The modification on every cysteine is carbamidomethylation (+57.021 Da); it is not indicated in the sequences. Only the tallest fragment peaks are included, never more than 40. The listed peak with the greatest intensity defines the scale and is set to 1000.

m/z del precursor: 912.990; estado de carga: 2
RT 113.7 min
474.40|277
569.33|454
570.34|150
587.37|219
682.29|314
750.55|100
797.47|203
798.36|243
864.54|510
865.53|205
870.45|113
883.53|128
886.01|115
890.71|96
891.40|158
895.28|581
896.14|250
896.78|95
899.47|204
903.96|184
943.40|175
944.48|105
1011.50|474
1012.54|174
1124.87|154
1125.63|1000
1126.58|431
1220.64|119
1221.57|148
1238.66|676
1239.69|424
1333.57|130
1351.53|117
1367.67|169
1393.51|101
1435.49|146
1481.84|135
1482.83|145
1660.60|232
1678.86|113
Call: ETINELNFNYLTLLK (prob. 0.99)
PTMs: none; Elemental formula: C84H133N19O26; Explained intensity: 73%; Backbone bonds with an ion: 10 of 14; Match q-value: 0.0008; From protein: Protein PDC2 (PDC2, P32896); Organism: Saccharomyces cerevisiae
Identified fragments: y9 at 1125.63; y10 at 1238.66; y7 at 864.54; y8 at 1011.50; b5-H2O at 569.33; y9 isotope at 1126.58; y10 isotope at 1239.69; b6-H2O at 682.29; y4 at 474.40; y13^2 at 798.36; y5 or b5 at 587.37; y7 isotope at 865.53; b7-NH3 at 797.47; parent-H2O^2 at 903.96; b8-H2O at 943.40; y8 isotope at 1012.54; y11 at 1367.67; b10-NH3 at 1221.57; y12 isotope at 1482.83; y12 at 1481.84; b11-H2O at 1333.57; b10-H2O or y10-H2O at 1220.64; b11 at 1351.53; b14 at 1678.86; y6 at 750.55

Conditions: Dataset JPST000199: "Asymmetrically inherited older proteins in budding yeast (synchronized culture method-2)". Organism of origin: Saccharomyces cerevisiae. Sample conditions: run type: fraction series; material: daughter cells; time: one synchronized cell cycle from virgin G1 cells; fraction: 4. Digestion: trypsin. The peptides were measured on LTQ Orbitrap. Fragment m/z values are accurate only to about 0.5.